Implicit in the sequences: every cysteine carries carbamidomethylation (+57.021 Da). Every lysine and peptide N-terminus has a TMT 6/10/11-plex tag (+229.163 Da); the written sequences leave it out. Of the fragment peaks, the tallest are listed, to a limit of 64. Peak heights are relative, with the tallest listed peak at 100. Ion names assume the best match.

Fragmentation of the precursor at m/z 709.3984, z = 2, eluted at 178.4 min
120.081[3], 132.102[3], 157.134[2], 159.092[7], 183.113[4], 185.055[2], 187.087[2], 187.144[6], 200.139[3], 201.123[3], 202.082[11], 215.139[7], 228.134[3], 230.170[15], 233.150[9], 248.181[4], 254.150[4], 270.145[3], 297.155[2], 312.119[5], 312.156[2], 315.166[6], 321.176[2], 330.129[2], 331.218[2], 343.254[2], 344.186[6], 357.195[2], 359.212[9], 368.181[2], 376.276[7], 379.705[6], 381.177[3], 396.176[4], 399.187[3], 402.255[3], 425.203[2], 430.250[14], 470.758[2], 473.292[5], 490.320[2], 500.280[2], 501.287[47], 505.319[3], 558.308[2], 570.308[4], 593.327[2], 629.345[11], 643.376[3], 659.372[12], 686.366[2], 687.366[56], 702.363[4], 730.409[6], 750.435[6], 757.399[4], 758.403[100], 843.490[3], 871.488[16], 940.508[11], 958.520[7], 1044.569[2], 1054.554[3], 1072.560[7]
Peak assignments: 132.10 y1, 159.09 imm. W, 183.11 internal IS-H2O, 200.14 internal NL-CO, 201.12 internal IS, 202.08 internal SN, 215.14 y2-H2O, 228.13 internal NL, 230.17 cleaved tag, 233.15 y2, 297.16 internal ISN-H2O, 315.17 internal ISN, 331.22 a1, 359.21 b1, 402.26 a2, 430.25 b2, 473.29 a3, 501.29 b3, 659.37 a4, 687.37 b4, 730.41 a5, 758.40 b5, 843.49 a6, 871.49 b6, 940.51 b7-H2O, 958.52 b7, 1044.57 a8, 1054.55 b8-H2O, 1072.56 b8
Call: EAAWAISNLTI (almost certain)
Modified residues: only the fixed ones; Chemical formula: C62[13C]4H105N14[15N]O19; Matched intensity: 76%; Cleavages seen: 10 of 10; Peptide ends: one end was not made by the enzyme

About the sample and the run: Sample species: Homo sapiens. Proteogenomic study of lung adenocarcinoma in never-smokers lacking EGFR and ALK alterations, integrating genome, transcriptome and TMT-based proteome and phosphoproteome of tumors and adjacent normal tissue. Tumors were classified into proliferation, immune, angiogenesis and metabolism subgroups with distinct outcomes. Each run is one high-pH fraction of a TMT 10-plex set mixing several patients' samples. Sample details: material: lung tissue; clinical group: never-smoker lung adenocarcinoma without EGFR or ALK alteration; extract: tryptic peptides, high-pH reversed-phase fraction, global proteome; fraction: 1. Cleaved with trypsin. Fragment spectra were generated by HCD and measured on Q Exactive.